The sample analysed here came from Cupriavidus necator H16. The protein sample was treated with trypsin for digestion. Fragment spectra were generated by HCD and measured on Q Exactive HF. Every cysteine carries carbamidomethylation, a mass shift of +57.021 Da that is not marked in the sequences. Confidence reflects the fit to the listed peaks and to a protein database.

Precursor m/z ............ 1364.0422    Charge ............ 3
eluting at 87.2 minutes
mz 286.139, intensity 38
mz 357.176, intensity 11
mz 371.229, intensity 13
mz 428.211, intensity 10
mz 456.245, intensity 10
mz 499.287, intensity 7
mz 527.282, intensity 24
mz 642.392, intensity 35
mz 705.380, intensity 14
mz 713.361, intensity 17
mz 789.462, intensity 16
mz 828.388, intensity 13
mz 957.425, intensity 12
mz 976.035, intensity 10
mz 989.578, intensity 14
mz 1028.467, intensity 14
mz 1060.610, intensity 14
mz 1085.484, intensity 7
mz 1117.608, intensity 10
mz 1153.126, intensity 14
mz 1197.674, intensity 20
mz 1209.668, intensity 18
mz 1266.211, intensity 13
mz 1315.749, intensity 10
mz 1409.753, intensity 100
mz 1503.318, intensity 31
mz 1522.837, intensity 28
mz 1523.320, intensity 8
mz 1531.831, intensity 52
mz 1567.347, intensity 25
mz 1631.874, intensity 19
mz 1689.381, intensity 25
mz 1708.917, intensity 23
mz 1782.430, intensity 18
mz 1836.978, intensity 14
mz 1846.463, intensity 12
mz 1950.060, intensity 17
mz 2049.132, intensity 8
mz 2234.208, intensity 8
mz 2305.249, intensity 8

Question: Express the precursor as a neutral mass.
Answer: Neutral mass: 4089.105 Da; formula: (m/z − 1.00728) × 3.

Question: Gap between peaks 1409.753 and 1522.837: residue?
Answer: The distance between the peaks is 113.084, which fits the residue mass of leucine or isoleucine (L/I), 113.084.

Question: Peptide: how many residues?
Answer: Peptide length = 38 residues.

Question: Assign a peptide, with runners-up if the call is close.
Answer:
1) VADIGAWDEAGPYDVILANAVLQWLPDHASLFPALVSR, 99%

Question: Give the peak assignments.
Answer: 286.139 -> b3, 357.176 -> internal ADIG, 371.229 -> internal ALVS, 456.245 -> b5, 499.287 -> a6, 527.282 -> b6, 642.392 -> y6, 705.380 -> y13^2, 713.361 -> b7, 789.462 -> y7, 828.388 -> b8, 957.425 -> b9, 989.578 -> y9, 1028.467 -> b10, 1060.610 -> y10, 1085.484 -> b11, 1117.608 -> y20^2, 1153.126 -> y21^2, 1197.674 -> y11, 1209.668 -> y22^2, 1266.211 -> y23^2, 1315.749 -> y24^2, 1409.753 -> y13, 1503.318 -> y27^2, 1522.837 -> y14, 1523.320 -> y28-NH3^2, 1531.831 -> y28^2, 1567.347 -> y29^2, 1631.874 -> y30^2, 1689.381 -> y31^2, 1708.917 -> y15, 1782.430 -> y32^2, 1836.978 -> y16, 1846.463 -> y34^2, 1950.060 -> y17, 2049.132 -> y18, 2234.208 -> y20, 2305.249 -> y21

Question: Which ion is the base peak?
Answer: Ion: y13. m/z: 1409.753. Corresponds to the last 13 residues (PDHASLFPALVSR), charge 1+.

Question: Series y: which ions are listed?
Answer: y6, y7, y9, y10, y11, y13, y14, y15, y16, y17, y18, y20, y21, y22, y23, y24, y27, y28, y29, y30, y31, y32 and y34.